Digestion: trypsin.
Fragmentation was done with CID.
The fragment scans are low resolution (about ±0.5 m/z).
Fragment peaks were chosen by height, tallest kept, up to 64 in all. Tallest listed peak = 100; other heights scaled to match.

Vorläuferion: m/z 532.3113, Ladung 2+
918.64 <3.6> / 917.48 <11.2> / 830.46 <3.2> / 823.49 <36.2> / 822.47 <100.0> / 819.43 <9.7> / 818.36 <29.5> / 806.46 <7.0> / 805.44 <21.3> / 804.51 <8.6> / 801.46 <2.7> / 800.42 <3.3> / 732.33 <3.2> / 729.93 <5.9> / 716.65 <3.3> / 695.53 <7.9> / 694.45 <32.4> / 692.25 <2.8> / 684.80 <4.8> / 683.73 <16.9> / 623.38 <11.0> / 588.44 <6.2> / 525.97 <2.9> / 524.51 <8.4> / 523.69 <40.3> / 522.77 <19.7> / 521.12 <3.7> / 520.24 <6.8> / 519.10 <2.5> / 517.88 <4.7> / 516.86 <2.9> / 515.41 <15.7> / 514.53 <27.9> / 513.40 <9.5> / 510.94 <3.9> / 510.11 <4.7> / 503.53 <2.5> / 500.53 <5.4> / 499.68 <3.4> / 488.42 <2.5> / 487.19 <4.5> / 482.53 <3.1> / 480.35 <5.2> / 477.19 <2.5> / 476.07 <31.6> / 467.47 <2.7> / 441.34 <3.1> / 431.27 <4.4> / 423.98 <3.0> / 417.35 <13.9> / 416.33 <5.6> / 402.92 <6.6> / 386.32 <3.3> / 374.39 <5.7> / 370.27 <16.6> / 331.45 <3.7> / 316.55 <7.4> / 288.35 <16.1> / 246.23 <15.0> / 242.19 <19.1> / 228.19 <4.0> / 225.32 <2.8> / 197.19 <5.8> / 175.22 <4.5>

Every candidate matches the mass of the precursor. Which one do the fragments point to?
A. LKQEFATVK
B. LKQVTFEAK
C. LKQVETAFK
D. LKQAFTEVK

Best fit: D
Matched b and y ions stand at 9 for A, 7 for B, 6 for C and 11 for D.

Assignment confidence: 99%
Peak assignments: [(246.23, "y2"), (623.38, "y5"), (694.45, "y6"), (822.47, "y7"), (476.07, "y8^2"), (242.19, "b2"), (370.27, "b3"), (441.34, "b4"), (588.44, "b5"), (818.36, "b7"), (917.48, "b8"), (228.19, "y2-18"), (804.51, "y7-18"), (805.44, "y7-17"), (225.32, "b2-17"), (800.42, "b7-18"), (523.69, "parent-18^2"), (695.53, "y6 isotope"), (806.46, "y7-17 isotope"), (819.43, "b7 isotope"), (823.49, "y7 isotope"), (918.64, "b8 isotope")]